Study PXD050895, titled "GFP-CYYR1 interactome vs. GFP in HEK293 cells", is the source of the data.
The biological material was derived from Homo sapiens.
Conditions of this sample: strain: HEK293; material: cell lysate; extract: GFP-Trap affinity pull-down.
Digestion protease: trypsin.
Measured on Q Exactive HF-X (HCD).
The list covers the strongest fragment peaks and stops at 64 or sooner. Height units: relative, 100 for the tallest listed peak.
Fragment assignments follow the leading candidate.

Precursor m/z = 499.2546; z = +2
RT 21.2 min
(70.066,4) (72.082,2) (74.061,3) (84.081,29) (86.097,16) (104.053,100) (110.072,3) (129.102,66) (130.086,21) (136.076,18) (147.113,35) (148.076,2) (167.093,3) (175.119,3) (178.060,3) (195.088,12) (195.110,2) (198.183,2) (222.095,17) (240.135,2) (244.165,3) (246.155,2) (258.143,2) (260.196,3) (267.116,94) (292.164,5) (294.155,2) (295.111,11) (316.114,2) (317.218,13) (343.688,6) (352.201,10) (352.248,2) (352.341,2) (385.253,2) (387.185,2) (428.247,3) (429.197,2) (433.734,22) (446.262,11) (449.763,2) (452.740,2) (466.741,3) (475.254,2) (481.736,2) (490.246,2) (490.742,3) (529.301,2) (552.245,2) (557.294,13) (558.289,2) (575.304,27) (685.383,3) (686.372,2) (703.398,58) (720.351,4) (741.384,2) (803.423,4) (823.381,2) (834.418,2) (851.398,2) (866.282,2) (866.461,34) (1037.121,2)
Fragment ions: 84.081 is immonium K-17, 86.097 is immonium L/I, 104.053 is immonium M, 129.102 is y1-18, 130.086 is y1-17, 136.076 is immonium Y, 147.113 is y1, 240.135 is int. KE-18, 258.143 is int. KE, 260.196 is y2, 267.116 is a2, 292.164 is int. YK, 295.111 is b2, 316.114 is int. EEG, 317.218 is y3, 343.688 is y6-17^2+, 352.201 is y6^2+, 387.185 is int. KEE, 428.247 is y4-18, 429.197 is int. EEGL, 433.734 is y7^2+, 446.262 is y4, 490.246 is p-18^2+, 490.742 is p-17^2+, 552.245 is b4, 557.294 is y5-18, 575.304 is y5, 685.383 is y6-18, 686.372 is y6-17, 703.398 is y6, 851.398 is b7, 866.461 is y7
Proposed peptide: MYKEEGLK, 99%
Calculated monoisotopic mass: 996.4950 Da
Precursor mass error: -0.4 ppm
Share of listed intensity explained: 86%
Protein's organism: Homo sapiens